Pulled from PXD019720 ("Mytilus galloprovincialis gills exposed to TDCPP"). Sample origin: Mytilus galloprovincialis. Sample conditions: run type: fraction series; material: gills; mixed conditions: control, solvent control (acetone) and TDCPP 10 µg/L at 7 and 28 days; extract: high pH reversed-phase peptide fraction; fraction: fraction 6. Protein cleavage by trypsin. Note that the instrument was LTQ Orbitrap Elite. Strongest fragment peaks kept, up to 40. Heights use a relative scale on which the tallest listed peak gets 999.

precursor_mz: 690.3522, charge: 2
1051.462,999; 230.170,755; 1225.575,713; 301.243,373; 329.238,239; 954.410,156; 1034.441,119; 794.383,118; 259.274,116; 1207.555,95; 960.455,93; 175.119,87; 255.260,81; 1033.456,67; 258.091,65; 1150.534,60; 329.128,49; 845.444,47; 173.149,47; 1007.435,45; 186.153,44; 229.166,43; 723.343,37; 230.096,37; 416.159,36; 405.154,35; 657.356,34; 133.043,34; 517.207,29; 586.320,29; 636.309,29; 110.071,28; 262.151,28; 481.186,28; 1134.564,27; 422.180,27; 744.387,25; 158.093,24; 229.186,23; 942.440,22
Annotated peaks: 175.119 y1+, 262.151 y2+, 422.180 y3+, 636.309 y5+, 723.343 y6+, 794.383 y7+, 954.410 y8+, 1051.462 y9+, 329.238 b1+, 586.320 b3+, 657.356 b4+, 744.387 b5+, 845.444 b6+, 158.093 y1-NH3+, 405.154 y3-NH3+, 1033.456 y9-H2O+, 1034.441 y9-NH3+, 301.243 a1+, 230.096 int. PC[+57.0215]-CO, 258.091 int. PC[+57.0215], 329.128 int. PC[+57.0215]A, 416.159 int. PC[+57.0215]AS, 517.207 int. PC[+57.0215]AST, 133.043 C(cam) immonium, 230.170 intact tag
Candidate: [+229.1629]-VPC[+57.0215]ASTLC[+57.0215]SR (99%)
Modifications: a TMT 6/10/11-plex tag on the N-terminus, carbamidomethylation on C3 and carbamidomethylation on C8
Molecular formula: C53[13C]4H99N16[15N]O18S2
Matched intensity: 70%
Bond coverage: 9 of 9
Residues the ladder does not order: none